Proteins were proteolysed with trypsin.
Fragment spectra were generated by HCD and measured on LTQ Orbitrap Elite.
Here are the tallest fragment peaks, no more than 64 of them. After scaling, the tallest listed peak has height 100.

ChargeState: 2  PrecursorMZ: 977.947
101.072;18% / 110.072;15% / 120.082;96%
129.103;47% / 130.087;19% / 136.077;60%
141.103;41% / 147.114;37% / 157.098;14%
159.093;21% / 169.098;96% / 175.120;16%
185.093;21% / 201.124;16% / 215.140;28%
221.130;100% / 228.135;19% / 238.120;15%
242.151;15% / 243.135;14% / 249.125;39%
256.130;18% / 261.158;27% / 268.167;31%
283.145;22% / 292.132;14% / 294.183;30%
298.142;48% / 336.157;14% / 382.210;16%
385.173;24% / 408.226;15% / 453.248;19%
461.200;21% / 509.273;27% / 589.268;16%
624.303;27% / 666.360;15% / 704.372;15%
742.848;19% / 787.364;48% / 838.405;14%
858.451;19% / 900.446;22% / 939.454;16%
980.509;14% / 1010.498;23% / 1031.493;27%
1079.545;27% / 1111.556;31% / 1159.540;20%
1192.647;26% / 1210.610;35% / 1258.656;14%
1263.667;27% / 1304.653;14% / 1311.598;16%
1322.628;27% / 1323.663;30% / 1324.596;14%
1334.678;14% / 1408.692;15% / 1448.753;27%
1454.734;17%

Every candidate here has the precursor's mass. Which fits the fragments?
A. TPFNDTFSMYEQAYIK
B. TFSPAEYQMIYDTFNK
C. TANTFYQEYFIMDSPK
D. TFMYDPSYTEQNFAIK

TFSPAEYQMIYDTFNK, candidate B. Series b and y, matched ions: 1 for A, 12 for B, 1 for C and 2 for D.

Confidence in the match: 90%
Peak identities:
ion	m/z
immonium Q	101.072
immonium F	120.082
y1-H2O	129.103
y1-NH3	130.087
immonium Y	136.077
y1	147.114
a2	221.130
int. SPA-H2O	238.120
b2	249.125
int. SPA	256.130
y2	261.158
int. PAE	298.142
b3	336.157
int. SPAE	385.173
y3	408.226
y4	509.273
int. PAEYQ	589.268
y5	624.303
y6	787.364
y7	900.446
y8	1031.493
y9	1159.540
y10	1322.628